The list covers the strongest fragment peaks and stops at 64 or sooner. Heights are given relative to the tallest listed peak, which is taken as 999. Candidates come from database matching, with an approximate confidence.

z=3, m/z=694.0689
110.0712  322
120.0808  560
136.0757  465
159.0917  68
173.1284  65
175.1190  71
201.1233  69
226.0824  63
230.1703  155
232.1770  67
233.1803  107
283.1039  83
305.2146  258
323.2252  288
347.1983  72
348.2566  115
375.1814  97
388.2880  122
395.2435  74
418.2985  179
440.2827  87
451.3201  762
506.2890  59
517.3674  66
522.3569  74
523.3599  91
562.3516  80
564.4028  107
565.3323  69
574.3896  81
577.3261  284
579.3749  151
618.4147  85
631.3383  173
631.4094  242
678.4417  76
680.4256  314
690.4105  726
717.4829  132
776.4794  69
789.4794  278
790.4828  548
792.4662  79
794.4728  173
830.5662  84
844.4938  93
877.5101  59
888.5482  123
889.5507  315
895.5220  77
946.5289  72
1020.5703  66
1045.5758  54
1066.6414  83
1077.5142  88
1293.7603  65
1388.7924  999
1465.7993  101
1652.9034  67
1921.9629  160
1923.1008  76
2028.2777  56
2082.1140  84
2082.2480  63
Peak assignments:
- y1, 451.3201
- b4, 690.4105
- imm F, 120.0808
- imm Y, 136.0757
- y3, 680.4256
- b3, 577.3261
- b5, 789.4794
- cleaved tag, 305.2146
- y2, 579.3749
- b6, 888.5482
- y2-NH3, 562.3516
- b2, 506.2890
- y6, 1045.5758
Candidate peptides:
1. [TMTpro]-NSALVVFTTYTQK[TMTpro] (prob. 99%)
PTMs: a TMTpro tag on the N-terminus and a TMTpro tag on K13
Calculated monoisotopic mass: 2079.1861 Da
Precursor mass error: -0.6 ppm
Explained intensity: 38%
Backbone bonds with an ion: 9 of 12
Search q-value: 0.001

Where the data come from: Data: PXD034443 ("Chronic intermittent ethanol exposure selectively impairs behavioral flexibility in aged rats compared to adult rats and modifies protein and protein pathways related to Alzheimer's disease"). The sample was obtained from Rattus norvegicus. Experimental condition: material: hippocampus; time: aged (70 weeks old at start); tmt mix: ethanol gavage and water gavage rats; fraction: 19. Digestion: trypsin. Data acquired on Q Exactive HF.